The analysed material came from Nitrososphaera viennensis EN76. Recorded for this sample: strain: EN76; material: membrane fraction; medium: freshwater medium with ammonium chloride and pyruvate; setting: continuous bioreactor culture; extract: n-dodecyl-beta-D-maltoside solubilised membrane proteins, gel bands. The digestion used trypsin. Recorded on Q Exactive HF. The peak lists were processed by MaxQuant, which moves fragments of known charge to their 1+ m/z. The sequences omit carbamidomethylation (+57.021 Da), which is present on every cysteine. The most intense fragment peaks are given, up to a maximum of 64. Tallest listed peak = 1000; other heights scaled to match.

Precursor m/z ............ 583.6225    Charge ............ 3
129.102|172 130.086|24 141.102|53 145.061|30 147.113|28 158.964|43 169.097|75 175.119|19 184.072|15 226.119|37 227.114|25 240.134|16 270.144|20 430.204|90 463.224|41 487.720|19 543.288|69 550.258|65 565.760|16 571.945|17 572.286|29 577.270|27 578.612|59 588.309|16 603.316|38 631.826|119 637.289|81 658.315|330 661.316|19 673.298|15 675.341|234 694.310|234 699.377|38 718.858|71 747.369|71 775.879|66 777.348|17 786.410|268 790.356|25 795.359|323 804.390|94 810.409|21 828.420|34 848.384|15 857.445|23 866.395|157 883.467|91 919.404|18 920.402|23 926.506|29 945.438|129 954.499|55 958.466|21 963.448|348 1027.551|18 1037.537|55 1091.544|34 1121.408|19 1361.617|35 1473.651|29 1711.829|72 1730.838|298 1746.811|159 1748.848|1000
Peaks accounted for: 141.102 = int PA-CO; 145.061 = int GS; 169.097 = int PA; 175.119 = y1; 227.114 = b2-NH3; 270.144 = int PAT; 430.204 = b4; 463.224 = y5; 543.288 = b5; 550.258 = y6; 637.289 = y7; 658.315 = b6; 694.310 = y8; 777.348 = y9-H2O; 786.410 = b7; 795.359 = y9; 848.384 = y10-H2O; 866.395 = y10; 883.467 = b8; 926.506 = a9; 945.438 = y11-H2O; 954.499 = b9; 963.448 = y11; 1037.537 = b10-H2O; 1091.544 = y12; 1748.848 = precursor
Ranked matches:
#1 SRADLDKPATGSSSGGSR: 99%
Mods: none | Precursor error: +0.4 ppm | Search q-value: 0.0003 | Protein match: Putative iron/lead transporter (NVIE_013460, A0A060HJ83) | Precursor neutral mass: 1747.846 Da